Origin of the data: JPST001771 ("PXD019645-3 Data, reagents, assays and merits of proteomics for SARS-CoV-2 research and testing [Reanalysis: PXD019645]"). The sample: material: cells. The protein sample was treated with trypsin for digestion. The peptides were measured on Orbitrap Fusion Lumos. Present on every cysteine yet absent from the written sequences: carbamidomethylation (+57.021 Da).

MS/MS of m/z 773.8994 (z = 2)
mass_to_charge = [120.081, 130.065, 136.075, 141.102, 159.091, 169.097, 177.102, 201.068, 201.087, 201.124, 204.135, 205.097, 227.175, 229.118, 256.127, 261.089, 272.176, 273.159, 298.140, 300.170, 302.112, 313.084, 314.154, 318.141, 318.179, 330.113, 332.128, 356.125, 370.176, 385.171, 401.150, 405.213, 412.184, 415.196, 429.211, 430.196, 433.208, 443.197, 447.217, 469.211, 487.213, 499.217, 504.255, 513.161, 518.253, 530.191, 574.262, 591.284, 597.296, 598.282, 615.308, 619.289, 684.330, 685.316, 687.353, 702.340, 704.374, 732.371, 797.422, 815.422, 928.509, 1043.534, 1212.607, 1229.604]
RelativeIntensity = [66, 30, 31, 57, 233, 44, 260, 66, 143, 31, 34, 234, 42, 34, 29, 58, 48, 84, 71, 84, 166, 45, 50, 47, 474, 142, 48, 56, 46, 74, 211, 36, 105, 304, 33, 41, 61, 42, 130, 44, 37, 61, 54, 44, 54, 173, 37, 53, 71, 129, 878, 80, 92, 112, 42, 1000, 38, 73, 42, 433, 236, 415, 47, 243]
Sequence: GFIWDLISPAENGK (confidence 0.99)
Chemical formula: C72H107N17O21 | Monoisotopic mass: 1545.7827 Da | Precursor mass error: +1.0 ppm | Backbone bonds with an ion: 11 of 13 | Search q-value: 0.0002 | Stretches of unproven order: G1-F2, G13-K14
Peak labels:
imm. F 120.081
int PA-CO 141.102
imm. W 159.091
int PA 169.097
a(2) 177.102
int AE 201.087
int IS 201.124
y(2) 204.135
b(2) 205.097
int LI 227.175
int DL 229.118
int SPA 256.127
int PAE 298.140
b(3)-H2O 300.170
int WD 302.112
b(3) 318.179
int SPAE 385.171
int PAEN 412.184
int IWD 415.196
y(4)-H2O 429.211
y(4)-NH3 430.196
y(4) 447.217
b(4) 504.255
y(5) 518.253
y(6)-H2O 597.296
y(6)-NH3 598.282
y(6) 615.308
b(5) 619.289
y(7)-H2O 684.330
y(7)-NH3 685.316
y(7) 702.340
a(6) 704.374
b(6) 732.371
y(8)-H2O 797.422
y(8) 815.422
y(9) 928.509
y(10) 1043.534
b(11) 1229.604